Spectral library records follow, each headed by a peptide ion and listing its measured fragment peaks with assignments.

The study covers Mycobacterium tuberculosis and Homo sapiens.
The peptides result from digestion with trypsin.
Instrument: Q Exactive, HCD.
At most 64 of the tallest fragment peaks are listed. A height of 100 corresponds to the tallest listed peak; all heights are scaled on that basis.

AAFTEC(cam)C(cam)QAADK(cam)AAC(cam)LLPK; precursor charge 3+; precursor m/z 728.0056
<pre>
101.0711: 14 "Imm-Q"
102.0552: 2 "Imm-E"
103.0542: 5
110.0712: 3
115.0866: 17 "a2"
120.0807: 100 "Imm-F"
129.0656: 3
129.1020: 16 "y1-H2O"
130.0859: 5 "y1-NH3"
133.0428: 13 "Imm-C(cam)"
136.0756: 4
141.1022: 4
143.0812: 10 "b2"
143.1175: 5
147.1124: 14 "y1"
172.1075: 14 "QA-CO internal"
176.1066: 9
178.0640: 7
186.0910: 2
186.1230: 3
191.1170: 6 "AF-CO internal"
200.1027: 7 "QA internal"
203.1022: 4 "TE-CO internal"
219.1121: 3 "AF internal"
221.1280: 10 "FT-CO internal"
226.1542: 12 "y2-H2O"
231.0956: 3 "TE internal"
231.1150: 9
244.1648: 62 "y2"
245.1280: 4
246.1273: 3
249.1220: 6 "FT internal"
272.0688: 3 "EC(cam)-H2O internal"
284.1235: 3
286.1028: 2
289.0957: 6 "C(cam)Q internal"
290.0803: 3 "EC(cam) internal"
290.1493: 4 "b3"
301.1858: 3
302.1509: 3
303.1110: 2 "AAC(cam) internal"
321.0676: 5 "C(cam)C(cam) internal"
341.0901: 3
345.1586: 2 "AC(cam)L internal"
357.2485: 6 "y3"
391.1277: 2 "TEC(cam) internal"
449.1242: 5 "C(cam)C(cam)Q internal"
546.2982: 2
572.3101: 2 "y10++"
630.3619: 3 "y5"
674.3479: 2
701.3987: 4 "y6"
751.8766: 3 "y13++"
772.4399: 7 "y7"
821.4271: 8
831.8909: 3 "y14++"
832.3940: 6 "y14++ 13C"
896.9044: 3
947.4293: 4
957.5493: 3 "y8"
991.5266: 6
1072.5900: 4 "y9"
1143.6135: 4 "y10"
1214.6586: 4 "y11"
</pre>
How sure: 85%